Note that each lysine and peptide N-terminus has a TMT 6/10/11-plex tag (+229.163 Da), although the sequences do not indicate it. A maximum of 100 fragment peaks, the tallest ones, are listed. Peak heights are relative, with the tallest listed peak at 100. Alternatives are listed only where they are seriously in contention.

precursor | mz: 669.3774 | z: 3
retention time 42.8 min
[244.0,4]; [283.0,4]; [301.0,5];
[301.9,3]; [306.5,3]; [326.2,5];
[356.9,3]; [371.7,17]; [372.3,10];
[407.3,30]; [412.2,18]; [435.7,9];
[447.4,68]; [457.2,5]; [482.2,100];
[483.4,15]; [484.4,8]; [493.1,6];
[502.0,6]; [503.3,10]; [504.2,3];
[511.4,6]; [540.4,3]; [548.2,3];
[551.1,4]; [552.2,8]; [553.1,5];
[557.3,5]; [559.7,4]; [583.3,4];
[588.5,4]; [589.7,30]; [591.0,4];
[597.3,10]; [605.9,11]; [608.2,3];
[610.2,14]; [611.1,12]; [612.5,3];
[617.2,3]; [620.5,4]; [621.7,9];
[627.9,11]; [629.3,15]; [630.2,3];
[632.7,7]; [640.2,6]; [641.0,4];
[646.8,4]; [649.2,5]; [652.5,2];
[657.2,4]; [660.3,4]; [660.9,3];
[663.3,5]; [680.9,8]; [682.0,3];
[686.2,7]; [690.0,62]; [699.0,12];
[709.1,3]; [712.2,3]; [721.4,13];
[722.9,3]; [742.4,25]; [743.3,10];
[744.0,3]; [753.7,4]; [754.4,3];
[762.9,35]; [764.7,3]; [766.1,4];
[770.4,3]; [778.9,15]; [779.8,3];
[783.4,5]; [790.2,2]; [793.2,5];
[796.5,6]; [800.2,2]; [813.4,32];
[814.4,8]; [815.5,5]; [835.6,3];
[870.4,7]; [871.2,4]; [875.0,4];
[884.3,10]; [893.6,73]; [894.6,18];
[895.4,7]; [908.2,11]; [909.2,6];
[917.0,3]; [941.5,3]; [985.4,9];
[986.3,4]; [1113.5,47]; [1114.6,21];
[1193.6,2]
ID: QVTALAGDQPSVQPPLR, 99%
Molecular formula: C85[13C]4H149N24[15N]O27
Share of listed intensity explained: 57%
Cleavages seen: 10 of 16
Source protein: Filamin-A (FLNA, P21333)
Organism: Homo sapiens
Peptide ends: one end was not made by the enzyme
Annotation: 371.7 -> b5^2+, 407.3 -> b6^2+, 435.7 -> b7^2+, 447.4 -> y8^2+, 457.2 -> b2, 482.2 -> y4, 483.4 -> y4 13C, 597.3 -> y11^2+, 605.9 -> b10^2+, 610.2 -> y5, 629.3 -> b4, 630.2 -> b4 13C, 632.7 -> y12^2+, 699.0 -> b12^2+, 742.4 -> b5, 743.3 -> b5 13C, 762.9 -> b13^2+, 813.4 -> b6, 814.4 -> b6 13C, 870.4 -> b7, 871.2 -> b7 13C, 893.6 -> y8, 894.6 -> y8 13C, 985.4 -> b8, 986.3 -> b8 13C, 1113.5 -> b9, 1114.6 -> b9 13C

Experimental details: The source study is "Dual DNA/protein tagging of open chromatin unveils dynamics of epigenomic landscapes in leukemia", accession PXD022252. Species sampled: Homo sapiens. Biotin-labelled nuclear lysates enriched on streptavidin beads, on-bead LysC/trypsin digestion, TMT labelling, pooling, basic reversed-phase fractionation into 24 fractions; nanoLC on Accucore C18, Orbitrap Fusion with SPS-MS3 TMT quantification. Sample conditions: material: nuclear lysate; extract: streptavidin enrichment of biotin-tagged chromatin proteins. The protease here was trypsin. Mass spectrometer LTQ Orbitrap, fragmentation CID. Fragment m/z values are accurate only to about 0.5.